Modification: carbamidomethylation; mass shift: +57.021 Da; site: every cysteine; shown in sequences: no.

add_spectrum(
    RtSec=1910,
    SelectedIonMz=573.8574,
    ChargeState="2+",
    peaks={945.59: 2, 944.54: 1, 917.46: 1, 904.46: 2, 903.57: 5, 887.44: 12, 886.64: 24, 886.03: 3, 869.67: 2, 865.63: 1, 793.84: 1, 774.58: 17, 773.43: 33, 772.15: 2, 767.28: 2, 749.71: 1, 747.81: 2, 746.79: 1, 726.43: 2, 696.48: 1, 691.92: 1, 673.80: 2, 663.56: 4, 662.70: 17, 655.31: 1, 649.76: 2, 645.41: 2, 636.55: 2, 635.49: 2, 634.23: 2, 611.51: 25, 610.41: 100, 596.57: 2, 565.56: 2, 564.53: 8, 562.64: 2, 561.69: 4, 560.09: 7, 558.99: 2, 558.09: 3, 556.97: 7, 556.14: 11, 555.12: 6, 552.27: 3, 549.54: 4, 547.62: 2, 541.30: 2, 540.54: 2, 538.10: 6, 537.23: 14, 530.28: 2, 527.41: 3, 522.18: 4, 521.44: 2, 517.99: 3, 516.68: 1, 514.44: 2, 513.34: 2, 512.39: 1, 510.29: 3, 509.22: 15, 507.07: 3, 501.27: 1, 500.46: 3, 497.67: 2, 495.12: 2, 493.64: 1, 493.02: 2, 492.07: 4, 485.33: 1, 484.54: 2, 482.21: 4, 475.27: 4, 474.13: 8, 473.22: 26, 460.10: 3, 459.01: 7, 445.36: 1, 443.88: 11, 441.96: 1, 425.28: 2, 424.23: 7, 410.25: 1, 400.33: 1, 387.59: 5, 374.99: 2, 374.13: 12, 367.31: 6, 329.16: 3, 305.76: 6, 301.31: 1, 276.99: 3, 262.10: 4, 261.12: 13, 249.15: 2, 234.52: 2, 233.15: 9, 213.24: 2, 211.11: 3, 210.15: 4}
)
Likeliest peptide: FLLYPIRPK (confidence 0.99)
Modifications: none
Precursor mass error: +3.6 ppm
Intensity explained: 47%
Bond coverage: 4 of 8
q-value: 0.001
Precursor neutral mass: 1145.700 Da
Ion assignments: a2 = 233.15 | b2 = 261.12 | b3 = 374.13 | b3 iso1 = 374.99 | y7^2 = 443.88 | b4 = 537.23 | b4 iso1 = 538.10 | y5 = 610.41 | y5 iso1 = 611.51 | y6 = 773.43 | y6 iso1 = 774.58 | y7 = 886.64 | b7 = 903.57 | b7 iso1 = 904.46

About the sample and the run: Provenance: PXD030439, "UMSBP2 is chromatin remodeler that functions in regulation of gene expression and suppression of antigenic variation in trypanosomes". The analysed material came from Trypanosoma brucei. Sample details: material: cell lysate; treatment: affinity pull-down with TbUMSBP2 bait; extract: high-salt eluate, SDS-PAGE gel band, tryptic digest. Digested with trypsin. Acquisition details: instrument LTQ Orbitrap, fragmentation CID. Fragment masses are of low resolution, good to about 0.5 m/z.